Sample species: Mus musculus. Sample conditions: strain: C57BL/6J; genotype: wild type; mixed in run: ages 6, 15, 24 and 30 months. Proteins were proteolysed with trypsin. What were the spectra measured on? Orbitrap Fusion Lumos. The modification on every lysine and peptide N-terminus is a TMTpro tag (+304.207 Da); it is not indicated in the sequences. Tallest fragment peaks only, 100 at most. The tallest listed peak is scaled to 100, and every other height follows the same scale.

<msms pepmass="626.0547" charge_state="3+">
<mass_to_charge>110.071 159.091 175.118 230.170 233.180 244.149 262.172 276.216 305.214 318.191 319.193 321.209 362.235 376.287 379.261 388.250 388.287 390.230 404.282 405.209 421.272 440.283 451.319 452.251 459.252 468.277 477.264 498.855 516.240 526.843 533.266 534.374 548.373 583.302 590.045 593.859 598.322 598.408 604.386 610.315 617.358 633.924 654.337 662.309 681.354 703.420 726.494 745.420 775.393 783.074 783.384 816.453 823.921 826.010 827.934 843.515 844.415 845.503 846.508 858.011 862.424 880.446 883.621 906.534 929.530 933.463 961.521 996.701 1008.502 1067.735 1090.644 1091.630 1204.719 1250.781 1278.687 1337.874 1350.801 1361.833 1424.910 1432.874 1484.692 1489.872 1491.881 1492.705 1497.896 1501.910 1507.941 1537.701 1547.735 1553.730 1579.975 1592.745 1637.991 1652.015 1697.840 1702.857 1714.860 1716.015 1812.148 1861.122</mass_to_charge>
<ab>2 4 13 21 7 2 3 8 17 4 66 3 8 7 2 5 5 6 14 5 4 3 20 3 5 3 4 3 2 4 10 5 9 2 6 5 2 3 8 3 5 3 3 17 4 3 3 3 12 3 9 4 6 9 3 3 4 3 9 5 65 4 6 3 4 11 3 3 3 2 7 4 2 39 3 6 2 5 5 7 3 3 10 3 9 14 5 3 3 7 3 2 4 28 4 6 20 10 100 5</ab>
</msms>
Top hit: M[Oxidation]SAAQALKK (confidence 99%)
Theoretical neutral mass: 1875.1433 Da
Matched intensity: 21%
Cleavages seen: 8 of 8
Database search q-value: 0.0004
Interpreted peaks: tag ion at 305.214, y1 at 451.319, b1 at 452.251, y3++ at 498.855, y4++ at 534.374, y5++ at 598.408, b3 at 610.315, b4-CH4SO at 617.358, y6++ at 633.924, b4 at 681.354, b5-CH4SO at 745.420, b6-CH4SO at 816.453, b6-H2O at 862.424, b6 at 880.446, y2 at 883.621, b7-CH4SO at 929.530, y3 at 996.701, y4 at 1067.735, y7 at 1337.874, b8-CH4SO at 1361.833, y8 at 1424.910